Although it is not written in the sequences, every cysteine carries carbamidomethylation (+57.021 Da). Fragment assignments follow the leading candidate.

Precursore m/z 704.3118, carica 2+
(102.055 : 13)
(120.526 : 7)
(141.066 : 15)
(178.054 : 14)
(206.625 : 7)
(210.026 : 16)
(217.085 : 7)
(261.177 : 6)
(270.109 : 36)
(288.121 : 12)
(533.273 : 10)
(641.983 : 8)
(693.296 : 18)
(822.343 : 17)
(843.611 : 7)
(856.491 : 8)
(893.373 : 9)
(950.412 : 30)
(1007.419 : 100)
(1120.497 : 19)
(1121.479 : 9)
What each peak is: 1007.419 = y10, 270.109 = b3-H2O, 950.412 = y9, 1120.497 = y11, 693.296 = y6, 822.343 = y7, 141.066 = b2-H2O, 102.055 = Imm-E, 288.121 = b3, 533.273 = y5, 893.373 = y8
Putative peptide: ASELGGAECAASER
Conf.: confident, 99%
Chemical formula: C54H90N18O24S; Bonds covered: 7 of 13; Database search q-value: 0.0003; Precursor neutral mass: 1406.609 Da

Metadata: Cleavage enzyme: trypsin. Data were collected with HCD fragmentation on Q Exactive.